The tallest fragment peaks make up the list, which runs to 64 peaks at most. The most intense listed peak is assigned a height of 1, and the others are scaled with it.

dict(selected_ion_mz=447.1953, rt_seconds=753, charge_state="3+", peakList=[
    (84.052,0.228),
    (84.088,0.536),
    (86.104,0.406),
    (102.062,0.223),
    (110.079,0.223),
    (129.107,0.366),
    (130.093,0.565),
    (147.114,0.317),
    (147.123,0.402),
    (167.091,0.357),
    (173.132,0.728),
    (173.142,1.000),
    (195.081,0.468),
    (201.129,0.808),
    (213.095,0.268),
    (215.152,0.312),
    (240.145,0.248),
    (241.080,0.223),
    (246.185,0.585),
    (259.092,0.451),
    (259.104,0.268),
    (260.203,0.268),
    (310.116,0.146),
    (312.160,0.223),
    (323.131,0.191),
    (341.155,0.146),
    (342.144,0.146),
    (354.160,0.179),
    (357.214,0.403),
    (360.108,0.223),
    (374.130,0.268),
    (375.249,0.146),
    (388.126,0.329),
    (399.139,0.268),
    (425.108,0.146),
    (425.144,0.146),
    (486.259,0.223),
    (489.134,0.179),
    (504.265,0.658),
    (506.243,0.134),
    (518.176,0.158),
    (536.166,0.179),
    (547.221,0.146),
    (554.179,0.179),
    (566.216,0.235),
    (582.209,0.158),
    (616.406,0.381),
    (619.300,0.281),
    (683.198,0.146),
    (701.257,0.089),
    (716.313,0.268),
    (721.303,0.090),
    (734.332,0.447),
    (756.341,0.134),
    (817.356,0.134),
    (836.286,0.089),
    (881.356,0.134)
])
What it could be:
1. SLEEM[Oxidation]DDEEVK (0.99)
Theoretical neutral mass: 1338.5497 Da | Mass error: +10.7 ppm | Bond coverage: 6 of 10 | Source protein: UPF0174 protein HP_1588 (HP_1588, O26107) | Location: 120-130 | Species: Helicobacter pylori | Neutral mass: 1338.564 Da | Residues whose order the peaks leave open: S1-E4
Assignments:
ion	m/z
y1	147.11
a2	173.13
y2	246.19
b3-H2O	312.16
y3-H2O	357.21
int(DDE)	360.11
y4-H2O	486.26
y4	504.27
y5	619.30
y6-H2O	716.31
y6	734.33
b7	836.29
y7	881.36

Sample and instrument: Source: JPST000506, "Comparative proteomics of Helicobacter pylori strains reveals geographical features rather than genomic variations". The sample: organism: Helicobacter pylori. Enzyme: trypsin.